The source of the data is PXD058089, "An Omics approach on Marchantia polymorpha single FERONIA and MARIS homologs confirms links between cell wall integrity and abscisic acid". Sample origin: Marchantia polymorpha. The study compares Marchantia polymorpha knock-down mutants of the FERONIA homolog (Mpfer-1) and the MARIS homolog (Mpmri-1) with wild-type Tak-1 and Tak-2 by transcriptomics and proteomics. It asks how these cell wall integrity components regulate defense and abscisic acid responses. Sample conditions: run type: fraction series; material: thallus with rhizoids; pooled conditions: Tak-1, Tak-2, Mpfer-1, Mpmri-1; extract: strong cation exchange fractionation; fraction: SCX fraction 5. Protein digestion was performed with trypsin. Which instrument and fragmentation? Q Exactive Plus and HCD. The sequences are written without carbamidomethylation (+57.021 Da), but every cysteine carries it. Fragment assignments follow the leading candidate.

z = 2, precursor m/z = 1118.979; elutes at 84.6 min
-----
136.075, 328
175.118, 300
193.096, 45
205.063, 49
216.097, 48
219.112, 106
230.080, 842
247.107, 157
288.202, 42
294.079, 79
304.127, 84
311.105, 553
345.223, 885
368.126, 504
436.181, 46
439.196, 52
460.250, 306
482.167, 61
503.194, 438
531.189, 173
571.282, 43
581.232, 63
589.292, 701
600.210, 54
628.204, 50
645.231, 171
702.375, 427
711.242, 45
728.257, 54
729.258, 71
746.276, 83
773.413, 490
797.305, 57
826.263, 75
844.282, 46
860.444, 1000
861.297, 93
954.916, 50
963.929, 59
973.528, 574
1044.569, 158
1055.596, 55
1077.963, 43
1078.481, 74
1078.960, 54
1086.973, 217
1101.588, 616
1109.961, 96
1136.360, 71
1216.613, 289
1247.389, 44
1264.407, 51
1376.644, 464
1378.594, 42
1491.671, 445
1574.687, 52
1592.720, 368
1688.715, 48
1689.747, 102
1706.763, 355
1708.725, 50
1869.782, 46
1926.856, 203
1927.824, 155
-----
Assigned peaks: Y immonium = 136.075 | y1 = 175.118 | int M[Oxidation]G = 205.063 | int NT = 216.097 | b2-CH4SO = 247.107 | y2 = 288.202 | b3-CH4SO = 304.127 | b2 = 311.105 | y3 = 345.223 | b3 = 368.126 | int GYNT = 436.181 | y4 = 460.250 | int M[Oxidation]GYN = 482.167 | a4 = 503.194 | b4 = 531.189 | y5-H2O = 571.282 | b5-CH4SO = 581.232 | y5 = 589.292 | b5-NH3 = 628.204 | b5 = 645.231 | y6 = 702.375 | b6-NH3 = 729.258 | b6 = 746.276 | y7 = 773.413 | b7-CH4SO = 797.305 | b7-NH3 = 844.282 | y8 = 860.444 | b7 = 861.297 | y18-H2O(2+) = 954.916 | y18(2+) = 963.929 | y9 = 973.528 | y10 = 1044.569 | precursor-CH4SO(2+) = 1086.973 | y11 = 1101.588 | precursor-H2O(2+) = 1109.961 | b9 = 1136.360 | y12 = 1216.613 | b11-NH3 = 1247.389 | y13 = 1376.644 | y14 = 1491.671 | y15 = 1592.720 | y16-NH3 = 1689.747 | y16 = 1706.763 | y18 = 1926.856
Proposed peptide: YM[Oxidation]GYNTDCDGALSAIEDGLR
Assignment confidence: near certain, 99%
Could also be: none
Modified residues: oxidation on M2 | Bond coverage: 18 of 19 | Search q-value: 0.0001 | Neutral mass: 2235.943 Da | Order taken from the database: Y1-M2